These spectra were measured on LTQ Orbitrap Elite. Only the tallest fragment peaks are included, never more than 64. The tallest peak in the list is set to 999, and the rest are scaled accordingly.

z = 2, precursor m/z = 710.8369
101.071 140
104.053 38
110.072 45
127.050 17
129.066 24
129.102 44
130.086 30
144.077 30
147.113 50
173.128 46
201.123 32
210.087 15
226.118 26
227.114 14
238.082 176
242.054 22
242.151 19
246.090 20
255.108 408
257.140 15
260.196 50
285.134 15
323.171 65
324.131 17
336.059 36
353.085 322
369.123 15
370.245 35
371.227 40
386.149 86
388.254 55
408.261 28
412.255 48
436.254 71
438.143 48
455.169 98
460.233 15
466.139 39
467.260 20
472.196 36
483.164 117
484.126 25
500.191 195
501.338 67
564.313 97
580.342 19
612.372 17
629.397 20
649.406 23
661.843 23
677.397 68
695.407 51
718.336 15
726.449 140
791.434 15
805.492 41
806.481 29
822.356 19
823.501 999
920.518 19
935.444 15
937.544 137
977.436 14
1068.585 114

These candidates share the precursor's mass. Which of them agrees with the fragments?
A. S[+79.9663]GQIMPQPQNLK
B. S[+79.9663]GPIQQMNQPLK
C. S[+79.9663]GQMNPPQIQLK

Option C.

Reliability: confident, 99%
Matched peaks: 101.071: Imm-Q, 104.053: Imm-M, 127.050: b2-H3PO4, 129.102: y1-H2O, 130.086: y1-NH3, 147.113: y1, 226.118: internal PQ, 242.151: internal QI, 246.090: internal MN, 255.108: b3-H3PO4, 260.196: y2, 323.171: internal PPQ, 336.059: b3-NH3, 353.085: b3, 370.245: y3-H2O, 371.227: y3-NH3, 386.149: b4-H3PO4, 388.254: y3, 412.255: y7(2+), 436.254: internal PPQI, 467.260: internal PQIQ, 484.126: b4, 500.191: b5-H3PO4, 501.338: y4, 564.313: internal PPQIQ, 580.342: internal PQIQL, 612.372: y5-NH3, 629.397: y5, 661.843: p-H3PO4(2+), 677.397: internal PPQIQL, 726.449: y6, 806.481: y7-NH3, 822.356: b8-H3PO4, 823.501: y7, 920.518: y8-NH3, 935.444: b9-H3PO4, 937.544: y8, 1068.585: y9